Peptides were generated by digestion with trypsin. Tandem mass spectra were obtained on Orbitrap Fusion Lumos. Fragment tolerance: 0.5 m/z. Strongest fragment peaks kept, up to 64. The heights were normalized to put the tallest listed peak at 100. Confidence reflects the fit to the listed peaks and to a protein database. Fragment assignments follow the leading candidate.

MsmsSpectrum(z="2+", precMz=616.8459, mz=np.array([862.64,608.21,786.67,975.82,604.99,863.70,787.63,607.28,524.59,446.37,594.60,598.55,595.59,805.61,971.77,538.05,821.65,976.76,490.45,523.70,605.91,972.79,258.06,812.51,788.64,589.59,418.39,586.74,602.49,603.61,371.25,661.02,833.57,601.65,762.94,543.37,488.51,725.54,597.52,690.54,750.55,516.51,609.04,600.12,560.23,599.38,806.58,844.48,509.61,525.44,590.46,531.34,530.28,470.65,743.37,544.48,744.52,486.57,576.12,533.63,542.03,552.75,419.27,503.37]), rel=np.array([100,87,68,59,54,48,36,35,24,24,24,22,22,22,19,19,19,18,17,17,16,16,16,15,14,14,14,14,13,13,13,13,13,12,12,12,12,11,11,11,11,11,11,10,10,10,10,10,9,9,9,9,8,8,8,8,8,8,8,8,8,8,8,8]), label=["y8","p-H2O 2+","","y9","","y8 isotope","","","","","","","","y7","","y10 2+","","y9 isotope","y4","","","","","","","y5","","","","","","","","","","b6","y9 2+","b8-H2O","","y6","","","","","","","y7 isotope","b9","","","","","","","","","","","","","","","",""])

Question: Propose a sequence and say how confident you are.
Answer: TGVLGDTVTITR
P(correct): 0.99
Close rivals: none in contention

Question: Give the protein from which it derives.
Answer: Large ribosomal subunit protein eL22 (SELMODRAFT_270704, D8RB37), residues 54 to 65.

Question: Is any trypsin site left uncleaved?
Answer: None were missed.

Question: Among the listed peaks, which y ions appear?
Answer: y4, y5, y6, y7, y8, y9 and y10.